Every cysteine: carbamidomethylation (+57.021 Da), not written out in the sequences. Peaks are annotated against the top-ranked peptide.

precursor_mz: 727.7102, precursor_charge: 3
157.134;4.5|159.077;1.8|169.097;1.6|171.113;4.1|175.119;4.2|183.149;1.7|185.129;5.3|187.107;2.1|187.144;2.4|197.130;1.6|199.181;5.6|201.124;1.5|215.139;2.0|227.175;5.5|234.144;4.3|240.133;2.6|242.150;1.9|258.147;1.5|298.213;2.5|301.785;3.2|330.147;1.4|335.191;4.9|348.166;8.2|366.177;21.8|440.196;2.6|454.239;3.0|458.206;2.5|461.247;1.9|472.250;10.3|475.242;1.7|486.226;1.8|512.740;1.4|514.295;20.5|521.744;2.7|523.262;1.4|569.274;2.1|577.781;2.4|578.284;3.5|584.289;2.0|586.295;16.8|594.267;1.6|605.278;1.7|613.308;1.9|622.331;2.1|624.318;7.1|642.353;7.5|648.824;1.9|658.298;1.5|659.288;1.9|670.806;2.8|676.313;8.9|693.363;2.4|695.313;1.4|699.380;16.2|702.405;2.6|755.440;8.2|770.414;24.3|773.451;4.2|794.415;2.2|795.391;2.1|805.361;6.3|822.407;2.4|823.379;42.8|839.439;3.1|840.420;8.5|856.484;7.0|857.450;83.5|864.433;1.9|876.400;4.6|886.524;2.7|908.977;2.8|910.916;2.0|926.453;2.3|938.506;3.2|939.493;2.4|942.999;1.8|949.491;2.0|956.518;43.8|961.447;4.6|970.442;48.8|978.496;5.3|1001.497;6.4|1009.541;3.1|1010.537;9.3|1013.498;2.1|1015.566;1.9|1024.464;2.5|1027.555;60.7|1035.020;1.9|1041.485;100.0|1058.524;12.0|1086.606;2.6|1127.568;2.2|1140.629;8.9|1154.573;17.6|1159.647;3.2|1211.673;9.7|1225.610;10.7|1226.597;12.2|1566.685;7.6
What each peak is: [(234.144, "y2 +SK"), (335.191, "y3 +T"), (472.250, "y4 +H"), (586.295, "y5 +N"), (699.380, "y6 +L"), (770.414, "y7 +A"), (857.450, "y8 +S"), (956.518, "y9 +V"), (1027.555, "y10 +A"), (1140.629, "y11 +I"), (1211.673, "y12 +A"), (794.415, "y15++ +TQF"), (366.177, "b3 +DLH"), (594.267, "b5 +PM"), (695.313, "b6 +T"), (348.166, "b6++"), (823.379, "b7 +Q"), (970.442, "b8 +F"), (1041.485, "b9 +A"), (1154.573, "b10 +I"), (577.781, "b10++"), (1225.610, "b11 +A"), (613.308, "b11++"), (454.239, "y4-H2O"), (569.274, "y5-NH3"), (839.439, "y8-H2O"), (840.420, "y8-NH3"), (938.506, "y9-H2O"), (939.493, "y9-NH3"), (1009.541, "y10-H2O"), (1010.537, "y10-NH3"), (805.361, "b7-H2O"), (1024.464, "b9-NH3"), (512.740, "b9-NH3++"), (201.124, "a2"), (157.134, "internal AI-CO"), (159.077, "internal SA"), (169.097, "internal VS-H2O"), (171.113, "internal AV"), (185.129, "internal AI"), (187.107, "internal VS"), (240.133, "internal AVS-H2O"), (258.147, "internal AVS"), (330.147, "internal PMT"), (458.206, "internal PMTQ"), (605.278, "internal PMTQF"), (676.313, "internal PMTQFA")]
Top candidate: DLHPMTQFAIAVSALNHTSK [confident, 99%]
Modified residues: none; Formula: C96H153N27O29S; Theoretical neutral mass: 2180.1048 Da; Explained intensity: 75%; Bonds covered: 15 of 19; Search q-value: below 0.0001; Source protein: Citrate synthase (SMACR_05990, A0A8S8ZT26); Protein positions: 161-180; Order not fixed by the main ion series: D1-H3, P4-M5, S19-K20
Probable co-eluting peptide: GGRDFFEVCRDPEIASTLTLQPIER (4+, m/z 727.37): y1 175.119, y4 514.295, y5 642.353, y6 755.440, y7 856.484

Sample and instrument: Sample species: Sordaria macrospora. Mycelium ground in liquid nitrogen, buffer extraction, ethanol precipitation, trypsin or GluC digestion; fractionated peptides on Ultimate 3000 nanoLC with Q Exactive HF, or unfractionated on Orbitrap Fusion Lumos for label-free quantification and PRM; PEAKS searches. Sample conditions: strain: R19027 (wild type); genotype: wild type; genome: PRJNA391581; material: mycelium; time: 7 days; medium: BMM liquid medium; method: trypsin digestion, pH 8. Digestion enzyme: trypsin.